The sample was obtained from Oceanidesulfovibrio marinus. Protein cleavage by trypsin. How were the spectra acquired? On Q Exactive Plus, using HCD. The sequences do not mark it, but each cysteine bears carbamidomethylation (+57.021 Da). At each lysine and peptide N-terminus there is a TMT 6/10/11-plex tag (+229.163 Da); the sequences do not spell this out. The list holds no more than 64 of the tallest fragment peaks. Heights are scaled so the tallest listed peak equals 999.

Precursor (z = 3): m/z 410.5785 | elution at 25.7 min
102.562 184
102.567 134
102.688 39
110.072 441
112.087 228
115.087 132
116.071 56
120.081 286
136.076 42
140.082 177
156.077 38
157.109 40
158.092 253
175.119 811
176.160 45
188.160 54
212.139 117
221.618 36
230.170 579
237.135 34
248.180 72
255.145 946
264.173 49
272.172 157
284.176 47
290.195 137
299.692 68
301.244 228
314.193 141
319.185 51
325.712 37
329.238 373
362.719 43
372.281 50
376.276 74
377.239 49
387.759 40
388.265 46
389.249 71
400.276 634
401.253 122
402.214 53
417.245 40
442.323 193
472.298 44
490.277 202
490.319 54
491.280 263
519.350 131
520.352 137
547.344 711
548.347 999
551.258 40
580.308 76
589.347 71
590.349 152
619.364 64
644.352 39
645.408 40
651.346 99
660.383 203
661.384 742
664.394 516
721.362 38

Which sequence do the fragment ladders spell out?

The uncharged mass of the precursor at m/z 410.5785 (3+) is 1228.714 Da.

y ions, from the C-terminus, starting at water plus a proton (19.018):
y1 175.119: +156.101 = R
y3 417.245: +242.126 = perhaps E + L/I (order unknown)
y4 580.308: +163.063 = Y
y5 651.346: +71.038 = A
Taking the last y ion from MH+ leaves 578.37 = a gap (residues unknown)

b series, reading in from the N-terminus, initial value a proton (1.007):
b1 329.238: +328.231 = V with the terminal +229.16
b2 442.323: +113.085 = L/I

Across the two ladders, b 442.323 to the complement of y 651.346: 137.06 = H

What the steps support is VLHAY{242.126}R; they leave the rest open. L is written for L/I.

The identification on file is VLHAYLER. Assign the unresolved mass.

242.126: LE, 242.127 by calculation
Total: 1228.713 Da calculated, 1228.714 Da from the precursor.

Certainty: very high, 99%
Peak assignments: imm H at 110.072, imm R-NH3 at 112.087, imm Y at 136.076, y1-H2O at 157.109, y1-NH3 at 158.092, y1 at 175.119, intact tag at 230.170, b3++ at 290.195, a1 at 301.244, b4++ at 325.712, b1 at 329.238, y3 at 417.245, b2 at 442.323, y4 at 580.308, y5 at 651.346